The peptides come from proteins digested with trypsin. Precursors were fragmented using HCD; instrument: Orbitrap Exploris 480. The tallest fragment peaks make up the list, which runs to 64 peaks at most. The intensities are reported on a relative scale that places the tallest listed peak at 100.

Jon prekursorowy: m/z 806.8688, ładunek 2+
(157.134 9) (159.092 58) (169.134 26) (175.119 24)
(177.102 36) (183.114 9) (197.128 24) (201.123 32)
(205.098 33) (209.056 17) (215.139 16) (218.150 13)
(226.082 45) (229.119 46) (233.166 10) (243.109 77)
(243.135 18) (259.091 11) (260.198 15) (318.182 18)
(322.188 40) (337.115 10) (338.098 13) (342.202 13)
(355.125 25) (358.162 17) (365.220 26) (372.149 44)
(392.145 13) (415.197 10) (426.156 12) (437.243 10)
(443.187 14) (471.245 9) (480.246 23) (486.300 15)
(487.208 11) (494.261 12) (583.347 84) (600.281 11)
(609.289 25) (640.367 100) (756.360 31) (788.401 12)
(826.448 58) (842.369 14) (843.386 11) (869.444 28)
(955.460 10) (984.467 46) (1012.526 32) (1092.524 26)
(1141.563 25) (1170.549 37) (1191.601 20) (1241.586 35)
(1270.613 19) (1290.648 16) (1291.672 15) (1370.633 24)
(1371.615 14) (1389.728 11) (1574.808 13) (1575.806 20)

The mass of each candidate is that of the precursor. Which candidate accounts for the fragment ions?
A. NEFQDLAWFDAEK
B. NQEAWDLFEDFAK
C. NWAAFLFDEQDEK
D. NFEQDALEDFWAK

Select B (NQEAWDLFEDFAK). For the b and y ions, the match counts are 1 for A, 13 for B, 2 for C and 1 for D.

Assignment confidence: 99%
Peaks accounted for:
159.092	immonium W
201.123	y(2)-NH3
218.150	y(2)
226.082	b(2)-NH3
243.109	b(2)
355.125	b(3)-NH3
365.220	y(3)
372.149	b(3)
392.145	int(FED)
415.197	a(4)
443.187	b(4)
480.246	y(4)
609.289	y(5)
756.360	y(6)
869.444	y(7)
984.467	y(8)
1170.549	y(9)
1241.586	y(10)
1370.633	y(11)
Probable second peptide in the scan: GFLAGSPVIGQVVVHLNQYDFR (3+), giving y(1) 175.119, b(2) 205.098, b(3) 318.182, y(2) 322.188, y(4) 600.281, y(7) 955.460, y(8) 1092.524, y(11) 1389.728, y(13) 1574.808